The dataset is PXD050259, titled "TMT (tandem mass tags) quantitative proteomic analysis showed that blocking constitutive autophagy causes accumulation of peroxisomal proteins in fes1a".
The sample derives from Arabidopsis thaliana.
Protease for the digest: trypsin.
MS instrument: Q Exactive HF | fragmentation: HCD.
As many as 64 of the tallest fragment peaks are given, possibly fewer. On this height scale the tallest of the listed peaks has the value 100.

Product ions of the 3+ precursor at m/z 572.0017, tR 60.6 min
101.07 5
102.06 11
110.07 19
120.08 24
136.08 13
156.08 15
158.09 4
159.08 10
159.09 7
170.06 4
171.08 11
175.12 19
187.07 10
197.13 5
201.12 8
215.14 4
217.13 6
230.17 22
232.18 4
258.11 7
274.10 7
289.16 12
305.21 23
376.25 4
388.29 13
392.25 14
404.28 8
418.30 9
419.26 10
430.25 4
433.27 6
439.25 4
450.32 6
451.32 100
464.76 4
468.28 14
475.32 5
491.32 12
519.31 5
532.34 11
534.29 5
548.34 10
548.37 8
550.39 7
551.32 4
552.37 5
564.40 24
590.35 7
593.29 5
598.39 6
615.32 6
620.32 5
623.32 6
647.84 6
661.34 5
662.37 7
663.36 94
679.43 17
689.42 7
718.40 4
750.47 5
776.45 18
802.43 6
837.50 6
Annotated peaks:
ion	m/z
y1+	451.32
y2+	564.40
y3+	679.43
y4+	750.47
y5+	837.50
y5++	419.26
b1+	392.25
b2+	491.32
b3+	548.34
b4+	663.36
b5+	776.45
SA internal	159.08
AD internal	187.07
LT-H2O internal	197.13
LT internal	215.14
SAD internal	274.10
tag ion	305.21
Best match: (+304.21)-SVGDLTSADLK(+304.21)
Confidence: secure
Alternatives: nothing close
Chemical formula: C62[13C]14H130N14[15N]4O25
Mass error: +1.6 ppm
Explained intensity: 49%
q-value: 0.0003
Source protein: Phosphoglycerate kinase 1, chloroplastic (PGK1, Q9LD57)
Protein positions: 81-91
Measured neutral mass: 1712.983 Da